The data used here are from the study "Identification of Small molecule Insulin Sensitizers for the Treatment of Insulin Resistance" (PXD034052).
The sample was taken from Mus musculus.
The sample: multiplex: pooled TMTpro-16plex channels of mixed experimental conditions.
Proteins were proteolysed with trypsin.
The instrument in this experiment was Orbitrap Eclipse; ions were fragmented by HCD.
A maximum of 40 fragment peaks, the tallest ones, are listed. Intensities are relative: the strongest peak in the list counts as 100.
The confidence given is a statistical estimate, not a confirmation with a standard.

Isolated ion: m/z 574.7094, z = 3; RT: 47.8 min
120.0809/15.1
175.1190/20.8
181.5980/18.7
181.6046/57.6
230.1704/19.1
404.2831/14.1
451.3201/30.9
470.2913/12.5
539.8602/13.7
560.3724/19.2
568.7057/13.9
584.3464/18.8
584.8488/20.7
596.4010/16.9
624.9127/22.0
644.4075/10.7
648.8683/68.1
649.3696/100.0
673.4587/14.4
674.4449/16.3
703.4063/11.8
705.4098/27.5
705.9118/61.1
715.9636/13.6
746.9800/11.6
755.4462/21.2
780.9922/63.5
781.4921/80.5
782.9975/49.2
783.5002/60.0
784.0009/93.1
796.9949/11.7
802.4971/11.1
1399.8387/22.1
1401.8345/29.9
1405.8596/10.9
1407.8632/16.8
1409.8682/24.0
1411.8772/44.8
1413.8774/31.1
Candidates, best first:
#1 [TMTpro]-VLEK[TMTpro]LGVTVR | 0.90
Error: +0.2 ppm; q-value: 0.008; Taxon: Mus musculus; Precursor neutral mass: 1721.106 Da; Order not shown by the fragments: L2-K4, T8-V9
Assigned peaks: 175.12 (y1), 404.28 (b1), 539.86 (b4(2+)), 568.71 (precursor-H2O(3+)), 596.40 (b5(2+)), 624.91 (b6(2+)), 644.41 (y6), 674.44 (b7(2+)), 715.96 (b8-H2O(2+))